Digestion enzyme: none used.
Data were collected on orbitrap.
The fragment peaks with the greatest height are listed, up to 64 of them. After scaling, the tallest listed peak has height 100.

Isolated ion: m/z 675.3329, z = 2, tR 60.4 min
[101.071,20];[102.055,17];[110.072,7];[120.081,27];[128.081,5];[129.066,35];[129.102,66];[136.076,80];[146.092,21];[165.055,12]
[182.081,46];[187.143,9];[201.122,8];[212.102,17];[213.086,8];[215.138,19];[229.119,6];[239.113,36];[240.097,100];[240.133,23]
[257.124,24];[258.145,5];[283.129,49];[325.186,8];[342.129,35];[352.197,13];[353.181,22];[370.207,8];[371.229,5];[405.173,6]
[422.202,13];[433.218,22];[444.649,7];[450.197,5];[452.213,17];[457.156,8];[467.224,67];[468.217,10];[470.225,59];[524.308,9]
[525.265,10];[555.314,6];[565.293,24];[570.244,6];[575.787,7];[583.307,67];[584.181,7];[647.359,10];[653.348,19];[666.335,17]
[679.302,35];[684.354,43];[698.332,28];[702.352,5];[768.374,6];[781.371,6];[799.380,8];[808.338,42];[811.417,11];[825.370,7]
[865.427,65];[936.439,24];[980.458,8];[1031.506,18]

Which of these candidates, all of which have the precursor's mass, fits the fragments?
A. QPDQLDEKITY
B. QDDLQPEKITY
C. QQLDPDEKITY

The peptide is QQLDPDEKITY (C). Ion matches (b and y): 5 for A, 4 for B and 10 for C.

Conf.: secure, 99%
Peak identities:
| m/z | ion |
|---|---|
| 240.097 | b2-NH3 |
| 136.076 | immonium Y |
| 583.307 | int PDEKI |
| 467.224 | b4-H2O |
| 865.427 | y7 |
| 470.225 | int PDEK |
| 283.129 | y2 |
| 182.081 | y1 |
| 684.354 | int PDEKIT |
| 808.338 | b7-H2O |
| 239.113 | b2-H2O |
| 342.129 | int PDE |
| 679.302 | b6-H2O |
| 936.439 | b8-H2O |
| 257.124 | b2 |
| 240.133 | int EK-H2O |
| 353.181 | b3-NH3 |
| 433.218 | y7 2+ |
| 101.071 | a1 |
| 215.138 | int IT |
| 653.348 | y5 |
| 102.055 | immonium E |
| 352.197 | b3-H2O |
| 525.265 | b9-H2O 2+ |
| 187.143 | int IT-CO |
| 524.308 | y4 |
| 213.086 | int DP |
| 457.156 | int DPDE |
| 980.458 | y8 |
| 370.207 | b3 |
| 201.122 | int LD-CO |
| 575.787 | b10-H2O 2+ |
| 768.374 | y6 |
| 229.119 | int LD |
| 258.145 | int EK |
| 371.229 | int EKI |